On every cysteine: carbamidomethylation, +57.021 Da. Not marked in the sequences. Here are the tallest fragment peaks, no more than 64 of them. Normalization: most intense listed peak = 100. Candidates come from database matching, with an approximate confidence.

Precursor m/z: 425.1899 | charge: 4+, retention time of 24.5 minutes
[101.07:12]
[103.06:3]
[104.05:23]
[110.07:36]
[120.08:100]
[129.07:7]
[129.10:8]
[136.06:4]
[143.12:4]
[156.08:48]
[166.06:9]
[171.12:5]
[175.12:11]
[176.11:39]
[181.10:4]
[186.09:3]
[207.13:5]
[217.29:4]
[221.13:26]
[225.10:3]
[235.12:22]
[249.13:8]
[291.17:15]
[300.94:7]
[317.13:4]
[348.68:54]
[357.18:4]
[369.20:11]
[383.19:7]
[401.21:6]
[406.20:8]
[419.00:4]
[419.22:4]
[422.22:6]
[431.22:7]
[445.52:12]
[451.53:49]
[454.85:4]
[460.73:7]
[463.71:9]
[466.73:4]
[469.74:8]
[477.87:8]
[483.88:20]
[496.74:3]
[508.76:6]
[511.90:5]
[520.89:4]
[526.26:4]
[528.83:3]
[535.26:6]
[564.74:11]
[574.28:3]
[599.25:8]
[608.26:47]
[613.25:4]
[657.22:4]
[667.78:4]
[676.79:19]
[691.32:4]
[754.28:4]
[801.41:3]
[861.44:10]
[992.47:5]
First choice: FTPHSSDDDDRSYR (prob. 0.99)
Monoisotopic mass: 1696.7077 Da | Cleavages seen: 9 of 13 | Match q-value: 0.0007 | Observed mass: 1696.730 Da | Order taken from the database: F1-T2, S6-D7, R11-Y13
Peaks accounted for: 110.07 (immonium H) | 120.08 (immonium F) | 175.12 (y(1)) | 207.13 (internal PH-CO) | 221.13 (a(2)) | 225.10 (internal HS) | 235.12 (internal PH) | 249.13 (b(2)) | 291.17 (y(4)++) | 348.68 (y(5)++) | 406.20 (y(6)++) | 451.53 (y(11)+++) | 463.71 (y(7)++) | 483.88 (y(12)+++) | 564.74 (y(9)++) | 599.25 (y(10)-H2O++) | 608.26 (y(10)++) | 667.78 (y(11)-H2O++) | 676.79 (y(11)++)

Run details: Recorded for this sample: material: bacterial cells; medium: meat simulation medium; time: exponential growth phase. Protein cleavage by trypsin. Which instrument and fragmentation? Q Exactive HF-X and HCD.